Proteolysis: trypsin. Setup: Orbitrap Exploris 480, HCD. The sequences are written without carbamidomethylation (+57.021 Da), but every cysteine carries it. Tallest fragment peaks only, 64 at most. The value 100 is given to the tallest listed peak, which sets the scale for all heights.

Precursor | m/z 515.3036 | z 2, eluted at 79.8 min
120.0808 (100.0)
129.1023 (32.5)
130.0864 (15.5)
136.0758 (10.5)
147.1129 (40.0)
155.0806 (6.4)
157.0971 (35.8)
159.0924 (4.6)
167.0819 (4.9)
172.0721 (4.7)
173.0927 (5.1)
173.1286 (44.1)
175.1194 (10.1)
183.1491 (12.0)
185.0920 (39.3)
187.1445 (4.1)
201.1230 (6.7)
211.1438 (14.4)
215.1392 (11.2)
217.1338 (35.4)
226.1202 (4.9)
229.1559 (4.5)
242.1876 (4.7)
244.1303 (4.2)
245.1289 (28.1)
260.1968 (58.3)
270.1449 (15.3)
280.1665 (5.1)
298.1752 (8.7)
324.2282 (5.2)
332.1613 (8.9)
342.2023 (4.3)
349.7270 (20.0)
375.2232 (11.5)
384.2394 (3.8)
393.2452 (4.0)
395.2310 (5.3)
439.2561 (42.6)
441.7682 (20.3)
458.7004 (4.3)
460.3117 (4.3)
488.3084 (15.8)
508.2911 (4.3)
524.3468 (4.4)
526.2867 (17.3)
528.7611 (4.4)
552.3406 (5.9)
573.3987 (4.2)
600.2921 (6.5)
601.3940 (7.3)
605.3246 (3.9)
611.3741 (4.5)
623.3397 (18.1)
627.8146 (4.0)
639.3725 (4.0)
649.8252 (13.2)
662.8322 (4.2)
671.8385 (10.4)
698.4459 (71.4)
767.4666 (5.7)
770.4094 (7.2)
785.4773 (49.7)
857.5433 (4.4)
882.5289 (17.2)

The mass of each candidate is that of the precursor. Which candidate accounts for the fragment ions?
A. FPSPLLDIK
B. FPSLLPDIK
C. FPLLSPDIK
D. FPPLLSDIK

The answer is A, FPSPLLDIK. Count of matched b and y ions: 14 for A, 12 for B, 9 for C and 9 for D.

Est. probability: 0.99
Fragment assignments:
147.1129,y1
260.1968,y2
375.2232,y3
488.3084,y4
601.3940,y5
698.4459,y6
349.7270,y6^2
785.4773,y7
393.2452,y7^2
882.5289,y8
441.7682,y8^2
245.1289,b2
332.1613,b3
770.4094,b7
129.1023,y1-H2O
130.0864,y1-NH3
242.1876,y2-H2O
767.4666,y7-H2O
384.2394,y7-H2O^2
217.1338,a2
157.0971,internal PS-CO
167.0819,internal PS-H2O
183.1491,internal PL-CO
185.0920,internal PS
211.1438,internal PL
280.1665,internal SPL-H2O
298.1752,internal SPL
324.2282,internal PLL
342.2023,internal LLD
395.2310,internal PSPL
439.2561,internal PLLD
552.3406,internal PLLDI
623.3397,internal PSPLLD
120.0808,F immonium